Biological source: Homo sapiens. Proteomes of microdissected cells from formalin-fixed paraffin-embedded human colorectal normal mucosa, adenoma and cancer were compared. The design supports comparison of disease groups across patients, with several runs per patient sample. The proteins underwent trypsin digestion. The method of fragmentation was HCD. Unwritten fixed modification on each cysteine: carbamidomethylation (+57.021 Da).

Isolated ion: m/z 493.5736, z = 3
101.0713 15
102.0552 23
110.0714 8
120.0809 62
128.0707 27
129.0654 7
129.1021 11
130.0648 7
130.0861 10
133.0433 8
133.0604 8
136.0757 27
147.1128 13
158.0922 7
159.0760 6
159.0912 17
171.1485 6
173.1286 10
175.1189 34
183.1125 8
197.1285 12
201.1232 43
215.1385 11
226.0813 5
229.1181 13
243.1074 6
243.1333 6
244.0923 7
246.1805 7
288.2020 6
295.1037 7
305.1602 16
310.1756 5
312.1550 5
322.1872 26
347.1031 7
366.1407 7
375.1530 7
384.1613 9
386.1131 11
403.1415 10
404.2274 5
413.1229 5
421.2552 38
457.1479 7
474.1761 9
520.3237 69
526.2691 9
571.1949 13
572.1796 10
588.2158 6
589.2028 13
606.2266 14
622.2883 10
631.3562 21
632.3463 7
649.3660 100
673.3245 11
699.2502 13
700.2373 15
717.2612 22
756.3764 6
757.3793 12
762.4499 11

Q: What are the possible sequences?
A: QNCADQIEVVFR [99%]

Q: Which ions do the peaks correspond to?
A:
  101.0713 a1
  102.0552 imm. E
  120.0809 imm. F
  133.0433 imm. C(cam)
  158.0922 y1-NH3
  175.1189 y1
  201.1232 int EV-CO
  215.1385 int IE-CO
  226.0813 b2-NH3
  229.1181 int EV
  243.1074 b2
  243.1333 int IE
  244.0923 int DQ
  305.1602 y2-NH3
  322.1872 y2
  347.1031 int CAD
  386.1131 b3-NH3
  403.1415 b3
  404.2274 y3-NH3
  421.2552 y3
  457.1479 b4-NH3
  474.1761 b4
  520.3237 y4
  571.1949 b5-H2O
  572.1796 b5-NH3
  589.2028 b5
  631.3562 y5-H2O
  649.3660 y5
  699.2502 b6-H2O
  700.2373 b6-NH3
  717.2612 b6
  762.4499 y6

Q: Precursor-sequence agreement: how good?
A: The m/z should be 493.5734 in theory, so the error is +0.4 ppm.